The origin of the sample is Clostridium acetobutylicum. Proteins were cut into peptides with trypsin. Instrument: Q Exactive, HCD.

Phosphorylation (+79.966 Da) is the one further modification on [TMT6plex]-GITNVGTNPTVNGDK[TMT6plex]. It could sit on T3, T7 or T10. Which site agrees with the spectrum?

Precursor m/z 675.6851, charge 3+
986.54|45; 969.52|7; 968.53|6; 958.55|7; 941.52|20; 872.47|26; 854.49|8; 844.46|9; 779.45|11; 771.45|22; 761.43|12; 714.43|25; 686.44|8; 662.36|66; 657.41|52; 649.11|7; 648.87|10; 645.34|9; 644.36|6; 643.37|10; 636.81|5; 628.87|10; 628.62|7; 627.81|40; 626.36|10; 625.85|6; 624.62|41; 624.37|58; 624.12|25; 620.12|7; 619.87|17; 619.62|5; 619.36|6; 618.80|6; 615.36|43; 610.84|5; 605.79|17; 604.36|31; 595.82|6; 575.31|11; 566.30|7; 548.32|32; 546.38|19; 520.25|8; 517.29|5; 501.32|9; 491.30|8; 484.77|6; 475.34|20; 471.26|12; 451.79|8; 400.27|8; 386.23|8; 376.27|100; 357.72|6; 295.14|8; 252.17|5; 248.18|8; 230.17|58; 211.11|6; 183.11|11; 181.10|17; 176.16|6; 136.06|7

Ion evidence (y7²⁺ at 520.25 and b8 at 986.54) fits T10, not T7. Fits T10, not T3: b4 at 615.36, b5 at 714.43 and b8 at 986.54. The site is T10, and the peptide is written [TMT6plex]-GITNVGTNPT[Phospho]VNGDK[TMT6plex].

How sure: confident
Assignments: intact tag = 230.17 | y1 = 376.27 | b2 = 400.27 | y7-H3PO4²⁺ = 471.26 | y2 = 491.30 | b3 = 501.32 | y7²⁺ = 520.25 | y3 = 548.32 | b4 = 615.36 | y4-NH3 = 645.34 | y4 = 662.36 | a5 = 686.44 | b5 = 714.43 | y5 = 761.43 | b6 = 771.45 | b7-H2O = 854.49 | y7-H3PO4 = 941.52 | a8 = 958.55 | b8-H2O = 968.53 | b8-NH3 = 969.52 | b8 = 986.54